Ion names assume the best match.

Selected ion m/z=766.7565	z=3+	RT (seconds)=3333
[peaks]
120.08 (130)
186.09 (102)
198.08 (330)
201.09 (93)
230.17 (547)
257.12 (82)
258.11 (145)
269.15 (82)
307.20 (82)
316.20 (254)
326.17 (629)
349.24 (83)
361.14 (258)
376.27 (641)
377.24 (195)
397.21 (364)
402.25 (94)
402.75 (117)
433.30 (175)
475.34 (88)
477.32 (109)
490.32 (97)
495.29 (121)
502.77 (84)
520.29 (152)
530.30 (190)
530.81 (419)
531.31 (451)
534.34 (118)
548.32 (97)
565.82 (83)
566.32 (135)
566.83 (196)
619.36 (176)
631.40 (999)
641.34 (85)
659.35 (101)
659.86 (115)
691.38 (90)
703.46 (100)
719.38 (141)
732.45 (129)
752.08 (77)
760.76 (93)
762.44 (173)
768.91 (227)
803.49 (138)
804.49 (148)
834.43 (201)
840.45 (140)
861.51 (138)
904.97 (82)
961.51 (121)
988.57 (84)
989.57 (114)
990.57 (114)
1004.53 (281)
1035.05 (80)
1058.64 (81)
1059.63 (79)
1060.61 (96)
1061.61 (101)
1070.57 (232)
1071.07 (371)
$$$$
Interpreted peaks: 120.08 F immonium | 230.17 intact tag | 257.12 internal AGQ | 307.20 y4-H2O²⁺ | 316.20 y4²⁺ | 349.24 a1 | 376.27 y1 | 377.24 b1 | 477.32 y2 | 490.32 b2 | 534.34 y3 | 619.36 b3 | 631.40 y4 | 732.45 b4 | 760.76 prec-H2O³⁺ | 762.44 y5 | 803.49 b5 | 840.45 y15²⁺ | 861.51 y6 | 904.97 y16²⁺ | 961.51 y17²⁺ | 988.57 b7
Best match: (+229.16)-FLELAGQAAEGVVMPGTK(+229.16) with a sodium ion in place of a proton (+21.982 Da) (unlocalised) (fairly confident, 90%)
Measured neutral mass: 2297.248 Da

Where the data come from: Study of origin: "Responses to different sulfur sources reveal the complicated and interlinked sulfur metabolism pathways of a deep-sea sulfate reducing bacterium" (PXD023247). Sample origin: Oceanidesulfovibrio marinus. Sample details: run type: fraction series; strain: CS1; material: cells. Enzyme used for proteolysis: trypsin. MS instrument: Q Exactive Plus | fragmentation: HCD.